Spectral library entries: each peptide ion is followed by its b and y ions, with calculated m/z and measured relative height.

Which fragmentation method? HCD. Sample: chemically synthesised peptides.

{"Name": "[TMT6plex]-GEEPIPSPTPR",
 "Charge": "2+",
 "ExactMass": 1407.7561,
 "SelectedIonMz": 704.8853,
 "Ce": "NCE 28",
 "mz_values": [1234.652, 1137.599, 1122.579, 993.536, 939.498, 864.494, 755.414, 654.357, 642.330, 557.304, 545.277, 470.272, 416.234, 287.192, 272.172, 175.119],
 "intensity_values": [4, 17, 5, 20, 18, 73, 76, 41, 8, 3, 100, 10, 38, 8, 15, 8],
 "label": ["b10", "b9", "y10", "y9", "b7", "y8", "b5", "y6", "b4", "y5", "b3", "y4", "b2", "b1", "y2", "y1"]}

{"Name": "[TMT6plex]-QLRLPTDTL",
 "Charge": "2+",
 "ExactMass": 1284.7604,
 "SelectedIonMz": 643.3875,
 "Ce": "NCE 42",
 "mz_values": [1053.625, 928.546, 815.462, 740.498, 659.361, 627.414, 577.840, 546.277, 527.316, 471.313, 469.803, 419.279, 370.753, 358.229, 348.177, 233.150, 132.102],
 "intensity_values": [5, 5, 3, 1, 3, 7, 6, 11, 100, 18, 7, 3, 4, 34, 1, 11, 7],
 "label": ["b7", "y8", "y7", "b4", "y6", "b3", "b8²⁺", "y5", "b7²⁺", "b2", "b6²⁺", "b5²⁺", "b4²⁺", "b1", "y3", "y2", "y1"]}

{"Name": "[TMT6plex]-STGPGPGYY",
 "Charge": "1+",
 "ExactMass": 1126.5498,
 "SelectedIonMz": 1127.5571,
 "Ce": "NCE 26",
 "mz_values": [946.483, 811.362, 783.420, 726.398, 710.314, 653.293, 629.346, 572.324, 556.240, 499.219, 475.271, 418.250, 317.202],
 "intensity_values": [100, 26, 34, 5, 44, 69, 74, 6, 4, 19, 47, 33, 15],
 "label": ["b8", "y8", "b7", "b6", "y7", "y6", "b5", "b4", "y5", "y4", "b3", "b2", "b1"]}

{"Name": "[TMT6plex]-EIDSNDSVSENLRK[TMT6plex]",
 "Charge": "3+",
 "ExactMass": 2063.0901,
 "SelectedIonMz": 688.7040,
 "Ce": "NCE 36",
 "mz_values": [1592.808, 1532.728, 1477.781, 1419.644, 1390.749, 1305.601, 1276.706, 1176.558, 1161.679, 1089.526, 1074.647, 990.458, 975.578, 903.426, 888.546, 853.450, 844.918, 796.908, 788.399, 759.504, 739.394, 695.878, 674.356, 645.461, 638.857, 587.324, 581.343, 537.827, 532.377, 488.293, 472.297, 444.777, 380.256, 376.276, 359.213, 323.234, 266.692],
 "intensity_values": [3, 3, 3, 3, 3, 7, 3, 4, 8, 8, 4, 26, 14, 58, 3, 38, 11, 24, 15, 4, 74, 6, 14, 1, 6, 64, 100, 6, 1, 6, 19, 4, 31, 32, 42, 6, 1],
 "label": ["y12", "b12", "y11", "b11", "y10", "b10", "y9", "b9", "y8", "b8", "y7", "b7", "y6", "b6", "y5", "y13²⁺", "b13²⁺", "y12²⁺", "b5", "y4", "y11²⁺", "y10²⁺", "b4", "y3", "y9²⁺", "b3", "y8²⁺", "y7²⁺", "y2", "y6²⁺", "b2", "y5²⁺", "y4²⁺", "y1", "b1", "y3²⁺", "y2²⁺"]}

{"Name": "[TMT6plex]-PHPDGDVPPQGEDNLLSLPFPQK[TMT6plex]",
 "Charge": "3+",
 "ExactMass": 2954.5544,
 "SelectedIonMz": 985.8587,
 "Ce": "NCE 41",
 "mz_values": [1269.642, 1045.624, 1044.531, 958.592, 947.478, 848.410, 845.508, 842.892, 785.870, 748.456, 733.383, 676.362, 635.325, 601.387, 522.769, 504.334, 474.243, 464.282, 424.709, 376.276, 374.731, 367.195, 338.684, 327.223, 301.197],
 "intensity_values": [2, 3, 4, 3, 40, 79, 31, 2, 2, 12, 2, 15, 1, 100, 11, 12, 12, 41, 21, 39, 1, 1, 2, 1, 15],
 "label": ["b10", "y7", "b8", "y6", "b7", "b6", "y5", "b14²⁺", "b13²⁺", "y4", "b5", "b4", "b10²⁺", "y3", "b8²⁺", "y2", "b7²⁺", "b2", "b6²⁺", "y1", "y4²⁺", "b5²⁺", "b4²⁺", "b1", "y3²⁺"]}

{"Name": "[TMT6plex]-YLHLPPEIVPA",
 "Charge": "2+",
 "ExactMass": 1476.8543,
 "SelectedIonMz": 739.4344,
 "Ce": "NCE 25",
 "mz_values": [1291.761, 1192.693, 1079.609, 756.461, 722.408, 694.911, 646.384, 643.377, 596.850, 540.308, 506.318, 427.260, 286.176, 187.108],
 "intensity_values": [10, 3, 2, 45, 8, 3, 100, 11, 58, 20, 2, 5, 6, 53],
 "label": ["b9", "b8", "b7", "b4", "y7", "b10²⁺", "b9²⁺", "b3", "b8²⁺", "b7²⁺", "b2", "b5²⁺", "y3", "y2"]}

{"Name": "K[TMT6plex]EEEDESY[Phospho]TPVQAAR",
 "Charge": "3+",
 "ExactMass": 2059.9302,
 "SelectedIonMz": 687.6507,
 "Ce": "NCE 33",
 "mz_values": [1072.482, 989.462, 985.450, 860.420, 745.393, 742.421, 641.373, 616.350, 487.308, 445.252, 430.714, 371.714, 321.190, 317.193, 175.119],
 "intensity_values": [17, 22, 19, 22, 14, 31, 100, 19, 19, 18, 7, 8, 19, 18, 36],
 "label": ["y9", "b6", "y8", "b5", "b4", "y7", "y6", "b3", "b2", "y4", "b5²⁺", "y7²⁺", "y6²⁺", "y3", "y1"]}

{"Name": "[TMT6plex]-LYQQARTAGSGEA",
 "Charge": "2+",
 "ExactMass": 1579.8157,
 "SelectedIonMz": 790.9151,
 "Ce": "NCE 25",
 "mz_values": [1238.576, 1075.513, 947.454, 833.472, 819.396, 762.435, 748.358, 746.391, 681.870, 653.359, 634.376, 609.843, 592.257, 581.333, 545.814, 506.318, 495.290, 491.210, 420.173, 363.151, 343.254, 276.119, 219.098],
 "intensity_values": [27, 11, 7, 9, 12, 11, 7, 100, 8, 14, 13, 6, 6, 12, 8, 22, 17, 5, 9, 2, 55, 3, 2],
 "label": ["y12", "y11", "y10", "b5", "y9", "b4", "y8", "b12²⁺", "b11²⁺", "b10²⁺", "b3", "b9²⁺", "y7", "b8²⁺", "b7²⁺", "b2", "b6²⁺", "y6", "y5", "y4", "b1", "y3", "y2"]}

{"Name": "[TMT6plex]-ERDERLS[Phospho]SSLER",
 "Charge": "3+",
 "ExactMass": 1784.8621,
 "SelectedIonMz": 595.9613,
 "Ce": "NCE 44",
 "mz_values": [759.383, 630.341, 591.310, 514.788, 504.278, 458.246, 417.246, 380.195, 359.213, 315.674, 304.162, 258.161, 175.119],
 "intensity_values": [7, 21, 12, 2, 8, 8, 5, 4, 12, 11, 7, 2, 100],
 "label": ["b4", "b3", "y5", "b6²⁺", "y4", "b5²⁺", "y3", "b4²⁺", "b1", "b3²⁺", "y2", "b2²⁺", "y1"]}

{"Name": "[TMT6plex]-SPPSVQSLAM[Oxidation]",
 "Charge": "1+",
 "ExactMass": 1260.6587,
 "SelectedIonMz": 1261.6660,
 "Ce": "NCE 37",
 "mz_values": [1096.620, 1025.583, 945.471, 912.499, 825.467, 697.408, 598.340, 414.255, 317.202, 237.090, 166.053],
 "intensity_values": [15, 32, 18, 63, 60, 53, 77, 9, 100, 9, 5],
 "label": ["b9", "b8", "y9", "b7", "b6", "b5", "b4", "b2", "b1", "y2", "y1"]}

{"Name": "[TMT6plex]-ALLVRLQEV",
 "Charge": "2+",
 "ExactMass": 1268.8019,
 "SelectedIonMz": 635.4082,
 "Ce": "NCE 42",
 "mz_values": [969.609, 895.629, 856.525, 743.441, 644.373, 626.444, 576.869, 527.375, 512.347, 448.318, 414.291, 391.776, 301.207, 118.086],
 "intensity_values": [22, 2, 9, 9, 9, 37, 8, 100, 9, 2, 47, 26, 42, 8],
 "label": ["y8", "b6", "y7", "y6", "y5", "b4", "b8²⁺", "b3", "b7²⁺", "b6²⁺", "b2", "b5²⁺", "b1", "y1"]}